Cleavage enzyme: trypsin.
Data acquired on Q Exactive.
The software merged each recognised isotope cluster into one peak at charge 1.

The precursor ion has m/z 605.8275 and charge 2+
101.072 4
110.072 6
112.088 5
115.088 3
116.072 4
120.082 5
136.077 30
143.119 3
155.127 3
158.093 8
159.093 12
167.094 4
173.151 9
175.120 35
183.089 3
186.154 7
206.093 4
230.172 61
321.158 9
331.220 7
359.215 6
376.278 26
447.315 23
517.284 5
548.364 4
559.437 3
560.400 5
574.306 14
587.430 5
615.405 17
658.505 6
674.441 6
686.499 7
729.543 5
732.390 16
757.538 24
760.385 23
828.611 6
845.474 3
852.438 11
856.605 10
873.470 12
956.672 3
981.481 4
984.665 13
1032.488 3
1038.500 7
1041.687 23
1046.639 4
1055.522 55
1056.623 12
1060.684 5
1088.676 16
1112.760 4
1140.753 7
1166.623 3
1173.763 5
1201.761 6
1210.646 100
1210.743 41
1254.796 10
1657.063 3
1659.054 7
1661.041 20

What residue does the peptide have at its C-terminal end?
Arginine, i.e. R.

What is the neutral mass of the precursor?
Neutral mass = 2 × (m/z − 1.00728) = 1209.640 Da.

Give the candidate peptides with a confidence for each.
  [+229.1629]-EGTGWLYR, probability 99%

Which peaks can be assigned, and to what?
m/z 112.088: R-NH3 immonium
m/z 136.077: Y immonium
m/z 158.093: y1-NH3
m/z 159.093: W immonium
m/z 175.120: y1
m/z 230.172: cleaved tag
m/z 321.158: y2-NH3
m/z 331.220: a1
m/z 359.215: b1
m/z 517.284: b3
m/z 574.306: b4
m/z 732.390: a5
m/z 760.385: b5
m/z 845.474: a6
m/z 852.438: y7
m/z 873.470: b6
m/z 1210.646: precursor

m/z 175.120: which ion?
Peak at m/z 175.120, assigned y1: the last residue (R), charge 1+.

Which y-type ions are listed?
y1 and y7.

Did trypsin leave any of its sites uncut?
None.

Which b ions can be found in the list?
b1, b3, b4, b5 and b6.